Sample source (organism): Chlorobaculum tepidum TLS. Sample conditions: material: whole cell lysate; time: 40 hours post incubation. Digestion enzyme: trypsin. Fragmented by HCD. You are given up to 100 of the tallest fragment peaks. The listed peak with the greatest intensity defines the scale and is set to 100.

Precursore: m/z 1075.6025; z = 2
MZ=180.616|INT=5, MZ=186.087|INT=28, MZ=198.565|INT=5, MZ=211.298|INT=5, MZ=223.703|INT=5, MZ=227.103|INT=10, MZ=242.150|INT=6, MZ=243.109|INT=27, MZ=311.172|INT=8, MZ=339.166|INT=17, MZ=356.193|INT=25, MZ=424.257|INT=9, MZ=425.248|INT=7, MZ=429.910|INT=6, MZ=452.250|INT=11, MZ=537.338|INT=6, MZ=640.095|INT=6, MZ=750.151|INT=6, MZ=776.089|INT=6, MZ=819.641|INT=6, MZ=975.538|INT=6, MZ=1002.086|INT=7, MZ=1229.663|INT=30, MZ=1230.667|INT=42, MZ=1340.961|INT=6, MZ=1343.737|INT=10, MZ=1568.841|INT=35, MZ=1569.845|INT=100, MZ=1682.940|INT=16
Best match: NAGILLPEIPSAAGLYQPAVR (high, 90%)
PTMs: none
Monoisotopic mass: 2149.1895 Da
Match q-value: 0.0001
Source protein: Endoribonuclease L-PSP/chorismate mutase-like domain-containing protein (CT1173, Q8KD81)
Position in protein: 10-30
Species: Chlorobaculum tepidum
Interpreted peaks:
1229.663 → y12
1568.841 → y15
186.087 → b2
243.109 → b3
356.193 → b4
425.248 → y4-NH3
339.166 → b4-NH3
452.250 → b5-NH3
1230.667 → b13-NH3
227.103 → int PE
242.150 → int AGI